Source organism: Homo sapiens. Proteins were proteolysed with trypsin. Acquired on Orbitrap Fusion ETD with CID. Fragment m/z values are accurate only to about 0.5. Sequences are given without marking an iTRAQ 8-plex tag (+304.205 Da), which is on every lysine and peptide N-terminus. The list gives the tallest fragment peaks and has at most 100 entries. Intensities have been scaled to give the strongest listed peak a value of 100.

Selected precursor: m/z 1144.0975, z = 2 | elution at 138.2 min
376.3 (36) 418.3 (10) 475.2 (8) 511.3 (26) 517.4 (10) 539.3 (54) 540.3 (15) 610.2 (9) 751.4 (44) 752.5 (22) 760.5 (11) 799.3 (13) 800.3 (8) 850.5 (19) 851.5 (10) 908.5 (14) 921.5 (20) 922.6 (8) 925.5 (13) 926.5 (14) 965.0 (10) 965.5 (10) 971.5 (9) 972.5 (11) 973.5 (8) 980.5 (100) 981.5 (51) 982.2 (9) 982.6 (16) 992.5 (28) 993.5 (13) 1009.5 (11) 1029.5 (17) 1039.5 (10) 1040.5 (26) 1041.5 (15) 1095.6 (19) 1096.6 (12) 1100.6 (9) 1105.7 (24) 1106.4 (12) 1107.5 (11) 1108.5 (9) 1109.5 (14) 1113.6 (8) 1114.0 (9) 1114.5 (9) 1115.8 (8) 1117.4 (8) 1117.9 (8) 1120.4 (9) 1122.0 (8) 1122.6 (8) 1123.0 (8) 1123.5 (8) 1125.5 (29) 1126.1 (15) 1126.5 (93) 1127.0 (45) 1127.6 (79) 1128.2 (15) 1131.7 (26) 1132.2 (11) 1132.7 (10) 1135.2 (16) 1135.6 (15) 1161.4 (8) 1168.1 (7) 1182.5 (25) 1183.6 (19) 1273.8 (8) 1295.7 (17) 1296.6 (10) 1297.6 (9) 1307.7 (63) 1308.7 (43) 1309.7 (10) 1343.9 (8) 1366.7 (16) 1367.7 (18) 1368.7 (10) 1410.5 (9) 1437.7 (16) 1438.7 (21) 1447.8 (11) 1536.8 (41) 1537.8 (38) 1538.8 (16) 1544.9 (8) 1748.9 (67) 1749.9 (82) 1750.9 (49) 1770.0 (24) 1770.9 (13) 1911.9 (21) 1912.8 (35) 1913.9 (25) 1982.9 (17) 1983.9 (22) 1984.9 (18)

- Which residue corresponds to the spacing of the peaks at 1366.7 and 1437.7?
  With a residue mass of 71.0, alanine (A) matches the gap of 71.0.

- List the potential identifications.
  AYPDVAALSDGYWVVSNR
Estimated confidence: 90%

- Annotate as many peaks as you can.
  y4 475.2
y6 +WV 760.5
y8 +GY 980.5
y9 +D 1095.6
y10 +S 1182.5
y11 +L 1295.7
y12 +A 1366.7
y13 +A 1437.7
y14 +V 1536.8
y16 +PD 1748.9
y17 +Y 1911.9
b2 +AY 539.3
b4 +PD 751.4
b5 +V 850.5
b6 +A 921.5
b7 +A 992.5
b8 +L 1105.7
b10 +SD 1307.7
a2 511.3
b1 or y3 376.3
parent-H2O^2 1135.2
b2 13C 540.3
b4 13C 752.5
b5 13C 851.5
b6 13C 922.6
y8 13C 981.5
b7 13C 993.5
y9 13C 1096.6
y10 13C 1183.6
y11 13C 1296.6
b10 13C 1308.7
y14 13C 1537.8
y16 13C 1749.9

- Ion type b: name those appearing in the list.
  b2, b4, b5, b6, b7, b8 and b10.